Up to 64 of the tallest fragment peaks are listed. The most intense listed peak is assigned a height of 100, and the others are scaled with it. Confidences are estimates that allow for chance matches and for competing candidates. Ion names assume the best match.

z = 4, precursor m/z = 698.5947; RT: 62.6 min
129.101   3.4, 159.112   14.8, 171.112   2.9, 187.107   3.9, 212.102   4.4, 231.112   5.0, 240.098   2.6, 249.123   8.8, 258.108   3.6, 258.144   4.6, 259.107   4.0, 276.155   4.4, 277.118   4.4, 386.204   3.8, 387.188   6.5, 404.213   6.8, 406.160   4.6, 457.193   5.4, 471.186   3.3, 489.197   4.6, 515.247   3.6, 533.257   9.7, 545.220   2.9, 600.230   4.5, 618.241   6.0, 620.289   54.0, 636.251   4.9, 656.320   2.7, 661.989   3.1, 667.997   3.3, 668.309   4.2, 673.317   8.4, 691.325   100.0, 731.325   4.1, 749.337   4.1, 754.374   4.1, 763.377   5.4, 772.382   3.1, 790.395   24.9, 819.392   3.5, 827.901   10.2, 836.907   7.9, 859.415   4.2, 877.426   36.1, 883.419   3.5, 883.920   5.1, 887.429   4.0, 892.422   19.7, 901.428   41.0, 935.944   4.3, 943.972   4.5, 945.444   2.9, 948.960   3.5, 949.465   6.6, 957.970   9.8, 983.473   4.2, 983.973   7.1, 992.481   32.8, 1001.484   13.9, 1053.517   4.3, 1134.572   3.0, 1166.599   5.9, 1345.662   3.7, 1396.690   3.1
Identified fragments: y6 691.325; y5 620.289; b15++ 901.428; b7 877.426; b17-H2O++ 992.481; y7 790.395; b15-H2O++ 892.422; int(SV-CO) 159.112; b17++ 1001.484; b14-H2O++ 827.901; b16++ 957.970; y4 533.257; a2 249.123; y6-H2O 673.317; b14++ 836.907; y3 404.213; b16-NH3++ 949.465; y3-NH3 387.188; b5-H2O 618.241; int(PTEE) 457.193; b13-H2O++ 763.377; b5 636.251; y2-H2O 258.144; b3 406.160; b4-H2O 489.197; y2 276.155; int(PN) 212.102; b2 277.118; b7-H2O 859.415; b6 749.337; b6-H2O 731.325; b2-H2O 259.107; int(SV) 187.107; y3-H2O 386.204; b11 1345.662; y4-H2O 515.247; int(EQ) 258.108; b16-H2O++ 948.960; y1-H2O 129.101; b17+++ 667.997; b13++ 772.382; b9 1134.572; int(VA) 171.112; int(EQ-H2O) 240.098
Best hit: EFETELKKEPNPTEEISVASEQEK (confident, 99%)
Modified residues: none
Monoisotopic mass: 2790.3447 Da
Error: +1.8 ppm
Bonds covered: 17 of 23
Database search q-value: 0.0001
Order not fixed by the main ion series: E1-F2, T4-E5, K8-E9, P10-N11, P12-T13, E23-K24

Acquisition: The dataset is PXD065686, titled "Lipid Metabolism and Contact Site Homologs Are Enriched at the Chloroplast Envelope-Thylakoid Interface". The sample comes from Lathyrus oleraceus. Proteolysis: trypsin. The mass spectrometer was Orbitrap Eclipse.